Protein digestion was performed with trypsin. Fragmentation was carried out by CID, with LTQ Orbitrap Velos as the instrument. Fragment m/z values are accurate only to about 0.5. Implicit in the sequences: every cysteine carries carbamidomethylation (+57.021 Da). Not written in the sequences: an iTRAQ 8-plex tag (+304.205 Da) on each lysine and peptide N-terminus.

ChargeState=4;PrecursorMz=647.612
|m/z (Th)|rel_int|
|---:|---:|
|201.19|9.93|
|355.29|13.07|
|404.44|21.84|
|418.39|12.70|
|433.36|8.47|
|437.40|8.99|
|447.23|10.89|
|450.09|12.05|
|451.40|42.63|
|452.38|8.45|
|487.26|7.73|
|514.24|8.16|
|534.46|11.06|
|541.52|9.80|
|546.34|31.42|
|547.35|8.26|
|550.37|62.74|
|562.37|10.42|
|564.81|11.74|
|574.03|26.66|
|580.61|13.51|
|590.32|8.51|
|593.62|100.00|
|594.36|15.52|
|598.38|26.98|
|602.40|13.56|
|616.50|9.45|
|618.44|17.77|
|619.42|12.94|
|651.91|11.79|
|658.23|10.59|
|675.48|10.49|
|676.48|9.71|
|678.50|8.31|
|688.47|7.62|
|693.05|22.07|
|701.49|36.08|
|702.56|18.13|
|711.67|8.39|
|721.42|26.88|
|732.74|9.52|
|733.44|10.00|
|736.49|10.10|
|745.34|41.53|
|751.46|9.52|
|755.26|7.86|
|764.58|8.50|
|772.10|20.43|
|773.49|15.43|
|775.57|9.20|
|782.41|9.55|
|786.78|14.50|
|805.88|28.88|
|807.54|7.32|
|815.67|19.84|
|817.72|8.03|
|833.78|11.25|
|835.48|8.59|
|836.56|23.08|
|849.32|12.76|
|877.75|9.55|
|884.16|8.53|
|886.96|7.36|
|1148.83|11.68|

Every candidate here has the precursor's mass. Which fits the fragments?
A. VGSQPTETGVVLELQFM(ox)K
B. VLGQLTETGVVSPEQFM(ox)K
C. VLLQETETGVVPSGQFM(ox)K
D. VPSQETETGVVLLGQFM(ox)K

B, i.e. VLGQLTETGVVSPEQFM(ox)K.

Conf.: 0.99
Fragment ions:
b1	404.44
y1-H2O	433.36
y4^2+	437.40
y1	451.40
y1 M+1	452.38
a3	546.34
y6^2+	550.37
b9-H2O^2+	593.62
y2	598.38
b9^2+	602.40
b10^2+	651.91
y9^2+	693.05
b11^2+	701.49
y10^2+	721.42
y3 or b12^2+	745.34
y11^2+	772.10
b5	815.67
y12^2+	836.56
y13^2+	886.96